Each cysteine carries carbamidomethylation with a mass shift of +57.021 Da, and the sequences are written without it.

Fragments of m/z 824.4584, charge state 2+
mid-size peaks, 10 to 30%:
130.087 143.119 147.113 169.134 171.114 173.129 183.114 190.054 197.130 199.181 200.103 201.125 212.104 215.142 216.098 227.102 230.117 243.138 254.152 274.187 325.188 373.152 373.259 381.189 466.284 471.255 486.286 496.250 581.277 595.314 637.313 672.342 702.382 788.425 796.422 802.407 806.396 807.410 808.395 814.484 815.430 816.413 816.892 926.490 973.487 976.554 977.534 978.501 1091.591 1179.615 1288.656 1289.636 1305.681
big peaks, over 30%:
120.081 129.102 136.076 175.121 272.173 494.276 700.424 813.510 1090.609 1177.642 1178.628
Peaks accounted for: immonium Y = 136.08; a2 = 143.12; b2 = 171.11; y1 = 175.12; internal-GTA-H2O = 212.10; internal-GTA = 230.12; b3-H2O = 254.15; y2 = 274.19; b4-H2O = 325.19; y3 = 373.26; b5 = 471.26; b7 = 672.34; y6 = 700.42; y7 = 813.51; parent-H2O++ = 815.43; y8 = 976.55; y9 = 1090.61; y10 = 1177.64; y11-NH3 = 1288.66; y11 = 1305.68
Proposed peptides:
1. LGTAQSNYLPMVVVR - 99%
PTMs: none | Error: +12.6 ppm | Matched intensity: 41% | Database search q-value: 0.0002 | Source protein: Peroxisomal acyl-coenzyme A oxidase 2 (ACOX2, Q99424) | Location: 283-297 | Species: Homo sapiens | Precursor neutral mass: 1646.902 Da

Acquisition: The sample comes from Homo sapiens. Sample conditions: material: kidney biopsy, formalin-fixed paraffin-embedded; clinical group: focal segmental glomerulosclerosis (children). Proteins were digested with trypsin. Spectra from Q Exactive HF, fragmentation method HCD.